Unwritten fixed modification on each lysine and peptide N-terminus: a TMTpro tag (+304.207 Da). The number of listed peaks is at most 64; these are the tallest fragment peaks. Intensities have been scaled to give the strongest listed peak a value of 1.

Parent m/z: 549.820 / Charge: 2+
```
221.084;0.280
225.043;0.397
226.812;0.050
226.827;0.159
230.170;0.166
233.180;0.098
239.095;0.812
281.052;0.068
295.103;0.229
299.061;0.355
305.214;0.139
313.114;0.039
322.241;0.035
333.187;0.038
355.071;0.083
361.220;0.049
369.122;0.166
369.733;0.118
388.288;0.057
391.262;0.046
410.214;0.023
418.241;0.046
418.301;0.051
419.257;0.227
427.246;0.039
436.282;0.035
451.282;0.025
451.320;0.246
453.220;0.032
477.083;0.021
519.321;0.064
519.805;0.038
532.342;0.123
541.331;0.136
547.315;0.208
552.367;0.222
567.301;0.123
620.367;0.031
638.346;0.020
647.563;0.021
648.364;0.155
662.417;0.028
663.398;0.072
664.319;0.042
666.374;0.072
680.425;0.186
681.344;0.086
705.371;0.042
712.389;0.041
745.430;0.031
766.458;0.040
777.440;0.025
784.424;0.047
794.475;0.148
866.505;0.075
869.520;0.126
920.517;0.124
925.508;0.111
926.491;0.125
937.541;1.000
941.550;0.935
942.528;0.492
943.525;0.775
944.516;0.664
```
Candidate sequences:
* INPHSAR (0.85)
Mods: only the fixed ones | Molecular formula: C41[13C]7H80N14[15N]2O13 | Calculated mass: 1097.6266 Da | Share of listed intensity explained: 7% | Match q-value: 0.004 | Residues whose order the peaks leave open: P3-H4, A6-R7
Peak assignments:
```
221.084;0.280 (unassigned)
225.043;0.397 (unassigned)
226.812;0.050 (unassigned)
226.827;0.159 (unassigned)
230.170;0.166 (unassigned)
233.180;0.098 (unassigned)
239.095;0.812 (unassigned)
281.052;0.068 (unassigned)
295.103;0.229 (unassigned)
299.061;0.355 (unassigned)
305.214;0.139 (cleaved tag)
313.114;0.039 (unassigned)
322.241;0.035 (unassigned)
333.187;0.038 (y3)
355.071;0.083 (unassigned)
361.220;0.049 (unassigned)
369.122;0.166 (unassigned)
369.733;0.118 (unassigned)
388.288;0.057 (unassigned)
391.262;0.046 (unassigned)
410.214;0.023 (unassigned)
418.241;0.046 (b5-H2O++)
418.301;0.051 (b1)
419.257;0.227 (unassigned)
427.246;0.039 (b5++)
436.282;0.035 (unassigned)
451.282;0.025 (unassigned)
451.320;0.246 (unassigned)
453.220;0.032 (y4-NH3)
477.083;0.021 (unassigned)
519.321;0.064 (unassigned)
519.805;0.038 (unassigned)
532.342;0.123 (b2)
541.331;0.136 (unassigned)
547.315;0.208 (unassigned)
552.367;0.222 (unassigned)
567.301;0.123 (y5)
620.367;0.031 (unassigned)
638.346;0.020 (unassigned)
647.563;0.021 (unassigned)
648.364;0.155 (unassigned)
662.417;0.028 (unassigned)
663.398;0.072 (unassigned)
664.319;0.042 (y6-NH3)
666.374;0.072 (unassigned)
680.425;0.186 (unassigned)
681.344;0.086 (y6)
705.371;0.042 (unassigned)
712.389;0.041 (unassigned)
745.430;0.031 (unassigned)
766.458;0.040 (b4)
777.440;0.025 (unassigned)
784.424;0.047 (unassigned)
794.475;0.148 (unassigned)
866.505;0.075 (unassigned)
869.520;0.126 (unassigned)
920.517;0.124 (unassigned)
925.508;0.111 (unassigned)
926.491;0.125 (unassigned)
937.541;1.000 (unassigned)
941.550;0.935 (unassigned)
942.528;0.492 (unassigned)
943.525;0.775 (unassigned)
944.516;0.664 (unassigned)
```

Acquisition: The digestion used trypsin. The mass spectrometer was Orbitrap Fusion Lumos.